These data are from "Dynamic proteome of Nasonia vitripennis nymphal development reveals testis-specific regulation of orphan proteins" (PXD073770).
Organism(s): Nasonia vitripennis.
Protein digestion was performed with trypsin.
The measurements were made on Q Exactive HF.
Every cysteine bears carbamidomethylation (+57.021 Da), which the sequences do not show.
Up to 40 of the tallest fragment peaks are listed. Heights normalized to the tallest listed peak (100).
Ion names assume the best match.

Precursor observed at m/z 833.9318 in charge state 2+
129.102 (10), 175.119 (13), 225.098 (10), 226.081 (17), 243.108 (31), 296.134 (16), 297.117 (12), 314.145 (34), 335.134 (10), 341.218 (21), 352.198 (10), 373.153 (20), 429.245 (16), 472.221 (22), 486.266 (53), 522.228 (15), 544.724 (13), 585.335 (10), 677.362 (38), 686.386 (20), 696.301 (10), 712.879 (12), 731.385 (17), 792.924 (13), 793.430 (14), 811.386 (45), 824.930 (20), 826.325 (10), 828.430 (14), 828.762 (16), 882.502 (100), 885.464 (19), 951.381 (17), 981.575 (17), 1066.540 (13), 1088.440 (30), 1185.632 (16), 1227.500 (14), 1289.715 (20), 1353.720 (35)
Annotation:
129.102 → y1-H2O
225.098 → b2-H2O
226.081 → b2-NH3
243.108 → b2
296.134 → b3-H2O
297.117 → b3-NH3
314.145 → b3
373.153 → internal PAGM[Oxidation]
429.245 → y4
472.221 → internal PAGM[Oxidation]V
486.266 → y5
522.228 → b6-NH3
585.335 → y6
677.362 → y14 2+
686.386 → y7
712.879 → y15 2+
824.930 → precursor-H2O 2+
882.502 → y9
981.575 → y10
1185.632 → y12
1289.715 → y14-CH4SO
1353.720 → y14
Candidate peptides:
  QNAPAGM[Oxidation]VPVTVGPGQK: high
Molecular formula: C71H119N21O23S
Calculated mass: 1665.8508 Da
Mass error: -1.1 ppm
Explained intensity: 65%
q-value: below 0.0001
Residues whose order the peaks leave open: Q1-N2, P4-A5, G6-M7, P9-V10, P14-K17